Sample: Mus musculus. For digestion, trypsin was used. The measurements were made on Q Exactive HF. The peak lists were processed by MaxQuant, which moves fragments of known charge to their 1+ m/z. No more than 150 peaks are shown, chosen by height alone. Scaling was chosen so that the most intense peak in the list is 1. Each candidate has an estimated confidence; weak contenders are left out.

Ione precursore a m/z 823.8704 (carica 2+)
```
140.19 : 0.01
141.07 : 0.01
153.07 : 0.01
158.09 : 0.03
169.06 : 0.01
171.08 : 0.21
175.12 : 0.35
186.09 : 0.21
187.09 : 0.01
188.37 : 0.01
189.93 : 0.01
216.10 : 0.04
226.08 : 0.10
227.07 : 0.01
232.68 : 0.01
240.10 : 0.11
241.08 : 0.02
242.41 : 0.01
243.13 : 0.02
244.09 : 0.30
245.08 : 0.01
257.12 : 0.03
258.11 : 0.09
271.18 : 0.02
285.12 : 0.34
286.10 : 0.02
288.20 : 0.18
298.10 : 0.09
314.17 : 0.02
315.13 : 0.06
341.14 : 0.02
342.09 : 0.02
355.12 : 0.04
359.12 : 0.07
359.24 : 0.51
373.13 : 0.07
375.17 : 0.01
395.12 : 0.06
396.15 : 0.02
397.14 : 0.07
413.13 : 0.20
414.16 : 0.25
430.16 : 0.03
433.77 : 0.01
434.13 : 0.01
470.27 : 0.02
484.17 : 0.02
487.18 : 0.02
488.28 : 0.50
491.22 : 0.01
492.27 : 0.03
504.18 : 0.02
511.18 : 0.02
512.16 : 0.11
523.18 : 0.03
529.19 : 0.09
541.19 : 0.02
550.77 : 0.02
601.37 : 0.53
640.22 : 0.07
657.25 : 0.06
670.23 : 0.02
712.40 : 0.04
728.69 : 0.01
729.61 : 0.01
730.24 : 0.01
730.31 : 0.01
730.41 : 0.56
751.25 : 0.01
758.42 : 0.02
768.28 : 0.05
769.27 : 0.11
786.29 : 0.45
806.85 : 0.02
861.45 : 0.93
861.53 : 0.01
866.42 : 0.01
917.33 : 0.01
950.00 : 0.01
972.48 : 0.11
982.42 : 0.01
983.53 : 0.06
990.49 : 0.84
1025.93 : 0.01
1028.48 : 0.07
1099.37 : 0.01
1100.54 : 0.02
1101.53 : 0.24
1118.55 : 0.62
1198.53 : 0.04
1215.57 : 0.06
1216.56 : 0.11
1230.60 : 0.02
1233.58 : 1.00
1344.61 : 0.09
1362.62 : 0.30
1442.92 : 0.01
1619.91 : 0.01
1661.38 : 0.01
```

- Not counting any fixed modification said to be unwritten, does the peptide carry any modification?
  Yes, record acetylation on the N-terminus.

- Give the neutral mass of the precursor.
  Neutral mass = 2 × (m/z − 1.00728) = 1645.726 Da.

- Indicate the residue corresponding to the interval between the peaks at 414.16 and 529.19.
  The match is aspartate (D): gap 115.03, residue mass 115.03.

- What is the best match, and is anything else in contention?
  [Acetyl]-GANEDQEMELEALR 99%

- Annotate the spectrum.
  175.12: y(1), 288.20: y(2), 359.24: y(3), 488.28: y(4), 601.37: y(5), 730.41: y(6), 861.45: y(7), 990.49: y(8), 1118.55: y(9), 1233.58: y(10), 1362.62: y(11), 171.08: b(2), 285.12: b(3), 414.16: b(4), 529.19: b(5), 657.25: b(6), 786.29: b(7), 917.33: b(8), 158.09: y(1)-NH3, 271.18: y(2)-NH3, 470.27: y(4)-H2O, 712.40: y(6)-H2O, 972.48: y(8)-H2O, 1100.54: y(9)-H2O, 1101.53: y(9)-NH3, 550.77: y(9)-H2O++, 1215.57: y(10)-H2O, 1216.56: y(10)-NH3, 1344.61: y(11)-H2O, 153.07: b(2)-H2O, 396.15: b(4)-H2O, 397.14: b(4)-NH3, 511.18: b(5)-H2O, 512.16: b(5)-NH3, 640.22: b(6)-NH3, 768.28: b(7)-H2O, 769.27: b(7)-NH3, 257.12: a(3), 186.09: int AN, 216.10: int NE-CO, 226.08: int NE-H2O, 227.07: int ED-H2O, 240.10: int QE-H2O, 243.13: int EL, 244.09: int NE, 245.08: int ED, 258.11: int QE, 314.17: int LEA, 315.13: int ANE, 355.12: int EDQ-H2O, 359.12: int NED, 373.13: int EDQ, 430.16: int ANED, 487.18: int NEDQ, 504.18: int DQEM, 187.09: int AN isotope